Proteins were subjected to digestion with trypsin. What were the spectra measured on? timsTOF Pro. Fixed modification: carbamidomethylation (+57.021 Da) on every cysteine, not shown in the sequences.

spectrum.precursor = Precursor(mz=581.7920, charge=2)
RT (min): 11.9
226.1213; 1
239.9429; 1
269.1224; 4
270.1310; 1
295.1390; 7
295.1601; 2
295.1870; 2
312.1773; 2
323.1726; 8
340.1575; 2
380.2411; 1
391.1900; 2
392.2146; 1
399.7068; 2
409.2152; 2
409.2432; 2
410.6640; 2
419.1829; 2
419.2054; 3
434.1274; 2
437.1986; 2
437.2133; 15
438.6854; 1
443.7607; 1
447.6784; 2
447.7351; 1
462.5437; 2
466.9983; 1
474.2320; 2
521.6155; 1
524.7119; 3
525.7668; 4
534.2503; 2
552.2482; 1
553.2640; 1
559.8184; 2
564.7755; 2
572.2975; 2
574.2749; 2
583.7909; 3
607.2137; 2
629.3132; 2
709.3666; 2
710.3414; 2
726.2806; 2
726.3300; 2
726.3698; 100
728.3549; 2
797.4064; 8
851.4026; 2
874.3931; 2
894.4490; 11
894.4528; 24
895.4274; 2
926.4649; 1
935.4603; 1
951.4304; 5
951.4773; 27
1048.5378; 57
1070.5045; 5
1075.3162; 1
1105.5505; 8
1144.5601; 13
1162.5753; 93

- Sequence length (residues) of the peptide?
  It has 12 residues.

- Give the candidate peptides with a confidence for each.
    GGPGPAPGPYHR (confident, 99%)

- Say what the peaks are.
  726.3698 (y6+), 1162.5753 (precursor+), 1048.5378 (y10+), 951.4773 (y9+), 894.4528 (y8+), 437.2133 (b6+), 1105.5505 (y11+), 797.4064 (y7+), 323.1726 (internal-PGPA), 269.1224 (b4+), 419.2054 (b6-H2O+), 312.1773 (y2+), 409.2152 (a6+), 629.3132 (y5+), 851.4026 (b10+), 572.2975 (y4+), 447.7351 (y8++)

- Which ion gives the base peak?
  The peak at m/z 726.3698 is assigned to y6+, which represents the last 6 residues (PGPYHR), charge 1+.

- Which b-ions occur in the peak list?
  b4, b6 and b10.

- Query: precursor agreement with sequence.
  The m/z should be 581.7912 in theory, so the error is +1.3 ppm.

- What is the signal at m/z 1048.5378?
  The m/z 1048.5378 peak is y10+, meaning the last 10 residues (PGPAPGPYHR), charge 1+.